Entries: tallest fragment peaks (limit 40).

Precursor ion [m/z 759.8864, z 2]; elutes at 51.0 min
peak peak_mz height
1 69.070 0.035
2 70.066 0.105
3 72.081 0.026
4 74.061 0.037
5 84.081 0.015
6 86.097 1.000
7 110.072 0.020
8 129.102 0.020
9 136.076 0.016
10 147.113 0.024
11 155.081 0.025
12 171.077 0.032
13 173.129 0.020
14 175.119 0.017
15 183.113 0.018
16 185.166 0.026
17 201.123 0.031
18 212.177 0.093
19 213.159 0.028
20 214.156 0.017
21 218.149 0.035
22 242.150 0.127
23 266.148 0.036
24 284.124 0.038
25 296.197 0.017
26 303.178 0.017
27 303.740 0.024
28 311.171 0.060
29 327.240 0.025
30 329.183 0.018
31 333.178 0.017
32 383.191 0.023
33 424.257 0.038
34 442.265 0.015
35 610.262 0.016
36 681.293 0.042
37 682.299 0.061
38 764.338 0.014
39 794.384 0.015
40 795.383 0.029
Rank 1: AGILSIEAGQM(ox)EGAR (85%)
Elemental formula: C62H107N19O23S | Intensity explained: 58% | Bonds covered: 5 of 14
Fragment assignments: imm(L/I) = 86.097, LS-CO internal = 173.129, y1 = 175.119, LS-H2O internal = 183.113, LS internal = 201.123, a3 = 214.156, b3 = 242.150, y3 = 303.178, b5-H2O = 424.257, b5 = 442.265, y7 = 764.338

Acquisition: Source species: Fructobacillus tropaeoli. Enzymatic digestion was performed using trypsin. Precursors were fragmented using HCD; instrument: Q Exactive HF.